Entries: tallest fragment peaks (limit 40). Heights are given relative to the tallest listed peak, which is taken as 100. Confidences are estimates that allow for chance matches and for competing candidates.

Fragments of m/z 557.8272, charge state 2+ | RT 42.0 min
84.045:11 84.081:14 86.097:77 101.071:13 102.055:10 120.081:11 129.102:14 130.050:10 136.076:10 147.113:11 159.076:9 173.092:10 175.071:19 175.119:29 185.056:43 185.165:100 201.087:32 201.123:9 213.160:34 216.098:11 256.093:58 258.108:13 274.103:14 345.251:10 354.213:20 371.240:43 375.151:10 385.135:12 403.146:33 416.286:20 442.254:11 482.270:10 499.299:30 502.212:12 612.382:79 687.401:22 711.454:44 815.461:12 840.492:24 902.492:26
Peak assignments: y1 +K (147.113) | y3 +VV (345.251) | y4 +A (416.286) | y7 +EAA (687.401) | y8 +Q (815.461) | y9 +S (902.492) | b2 +VL (213.160) | y1-H2O (129.102) | a2 (185.165) | immonium E-H2O (84.045) | immonium K-NH3 (84.081) | immonium L/I (86.097) | immonium Q (101.071) | immonium E (102.055)
Peptide call: VLSQEAAAVVK
Probability: 99%
PTMs: none
Formula: C49H87N13O16
Precursor error: +0.4 ppm
Bond coverage: 6 of 10
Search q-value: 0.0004
From protein: Adenylosuccinate lyase (ADSL, A0A671WJR6)
Protein positions: 425-435

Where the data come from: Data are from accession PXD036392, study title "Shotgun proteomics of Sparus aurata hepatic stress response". Material from Sparus aurata was analysed. Sample details: material: liver; trial: hypoxia; time: 48 h. Digestion: trypsin. Data were collected on Q Exactive.